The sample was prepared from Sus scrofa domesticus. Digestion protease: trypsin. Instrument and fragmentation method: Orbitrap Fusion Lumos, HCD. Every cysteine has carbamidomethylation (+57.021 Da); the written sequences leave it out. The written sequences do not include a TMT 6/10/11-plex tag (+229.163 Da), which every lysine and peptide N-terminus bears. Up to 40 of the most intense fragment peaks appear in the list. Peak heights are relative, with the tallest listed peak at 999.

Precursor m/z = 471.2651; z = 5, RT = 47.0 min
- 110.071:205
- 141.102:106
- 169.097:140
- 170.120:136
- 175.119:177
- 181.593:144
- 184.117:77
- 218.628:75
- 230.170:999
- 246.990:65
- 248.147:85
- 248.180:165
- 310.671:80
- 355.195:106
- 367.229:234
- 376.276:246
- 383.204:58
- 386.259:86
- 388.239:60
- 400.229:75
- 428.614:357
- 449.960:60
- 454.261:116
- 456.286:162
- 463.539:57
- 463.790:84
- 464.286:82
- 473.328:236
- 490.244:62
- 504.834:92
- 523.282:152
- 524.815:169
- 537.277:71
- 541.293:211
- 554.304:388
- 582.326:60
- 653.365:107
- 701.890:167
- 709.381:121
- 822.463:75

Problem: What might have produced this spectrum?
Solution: HSSPALQPAADHKPGPGAR (prob. 0.99)

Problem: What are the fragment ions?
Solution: 230.170 = cleaved tag, 554.304 = y6, 367.229 = b1, 541.293 = b3, 110.071 = imm(H), 175.119 = y1, 524.815 = y8++, 701.890 = y12++, 456.286 = y7++, 523.282 = b3-H2O, 169.097 = int. PA, 709.381 = b5, 454.261 = b2, 653.365 = y11++, 355.195 = b5++, 141.102 = int. PA-CO, 310.671 = b4-H2O++, 184.117 = b1++, 218.628 = b2-H2O++, 822.463 = b6, 400.229 = y4, 537.277 = y6-NH3, 582.326 = y9++, 383.204 = y4-NH3